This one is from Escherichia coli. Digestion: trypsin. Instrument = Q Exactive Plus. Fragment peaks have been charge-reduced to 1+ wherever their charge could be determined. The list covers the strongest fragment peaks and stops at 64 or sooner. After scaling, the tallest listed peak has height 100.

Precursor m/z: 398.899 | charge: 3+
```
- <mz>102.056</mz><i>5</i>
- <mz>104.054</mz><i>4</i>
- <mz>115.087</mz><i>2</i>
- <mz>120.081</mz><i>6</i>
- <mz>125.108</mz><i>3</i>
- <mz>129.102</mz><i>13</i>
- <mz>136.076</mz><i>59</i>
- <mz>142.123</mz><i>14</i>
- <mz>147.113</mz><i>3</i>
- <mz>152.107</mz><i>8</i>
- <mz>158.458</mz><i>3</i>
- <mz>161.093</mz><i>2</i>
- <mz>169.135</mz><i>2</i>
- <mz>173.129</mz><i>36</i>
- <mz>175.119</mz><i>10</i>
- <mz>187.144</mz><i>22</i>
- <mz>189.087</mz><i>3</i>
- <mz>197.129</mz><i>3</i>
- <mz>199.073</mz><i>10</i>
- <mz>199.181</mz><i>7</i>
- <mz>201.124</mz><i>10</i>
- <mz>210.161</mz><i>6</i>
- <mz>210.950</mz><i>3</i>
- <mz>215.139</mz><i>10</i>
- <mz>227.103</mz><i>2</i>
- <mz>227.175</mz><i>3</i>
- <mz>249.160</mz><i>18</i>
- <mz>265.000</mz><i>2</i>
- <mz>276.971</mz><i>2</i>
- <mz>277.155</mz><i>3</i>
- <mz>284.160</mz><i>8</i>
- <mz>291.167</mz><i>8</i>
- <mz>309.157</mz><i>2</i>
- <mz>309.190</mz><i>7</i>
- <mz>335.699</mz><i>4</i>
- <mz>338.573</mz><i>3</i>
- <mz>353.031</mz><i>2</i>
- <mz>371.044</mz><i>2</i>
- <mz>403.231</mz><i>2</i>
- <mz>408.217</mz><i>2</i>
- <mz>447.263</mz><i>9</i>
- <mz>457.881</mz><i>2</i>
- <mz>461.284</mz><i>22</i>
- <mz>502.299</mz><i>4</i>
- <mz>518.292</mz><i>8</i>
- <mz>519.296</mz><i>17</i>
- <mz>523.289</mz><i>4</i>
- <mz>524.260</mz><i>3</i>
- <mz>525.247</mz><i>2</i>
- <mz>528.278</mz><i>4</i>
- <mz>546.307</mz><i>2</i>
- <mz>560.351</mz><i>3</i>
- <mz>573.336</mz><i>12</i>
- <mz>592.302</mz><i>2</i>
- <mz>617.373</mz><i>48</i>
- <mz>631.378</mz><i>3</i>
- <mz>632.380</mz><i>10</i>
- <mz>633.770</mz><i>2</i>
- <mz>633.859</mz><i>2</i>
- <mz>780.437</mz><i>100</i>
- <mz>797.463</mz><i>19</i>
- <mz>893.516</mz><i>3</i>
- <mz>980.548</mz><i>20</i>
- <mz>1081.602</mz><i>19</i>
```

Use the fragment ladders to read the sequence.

The precursor ion (m/z 398.899, charge 3+) has a neutral mass of 1193.675 Da.

Beginning at water plus a proton (19.018), read the y ions from the C-terminus:
y1 175.119: +156.101 = R
y? 461.284: +286.165 = a gap of unknown composition
y? 560.351: +99.067 = V
y? 617.373: +57.022 = G
y? 780.437: +163.064 = Y
y? 893.516: +113.079 = L/I
y? 980.548: +87.032 = S
y? 1081.602: +101.054 = T
Remainder from the last y ion to MH+: 113.08 = L/I

Putting the steps together: LTSLYGV{286.165}R. This is not a full sequence. Each L may be isoleucine.

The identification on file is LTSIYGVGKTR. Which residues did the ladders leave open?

GKT accounts for the 286.165 gap (calc. 286.164).
Its calculated mass is 1193.677 Da, and the precursor gives 1193.675.

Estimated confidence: near certain, 99%
Marked peaks: 175.119 = y1, 461.284 = y4, 560.351 = y5, 617.373 = y6, 309.190 = y6++, 780.437 = y7, 893.516 = y8, 447.263 = y8++, 980.548 = y9, 1081.602 = y10, 215.139 = b2, 197.129 = b2-H2O, 284.160 = b3-H2O, 187.144 = a2, 161.093 = TS-CO internal, 173.129 = SI-CO internal, 189.087 = TS internal, 201.124 = SI internal, 249.160 = IY-CO internal, 277.155 = IY internal, 136.076 = Y immonium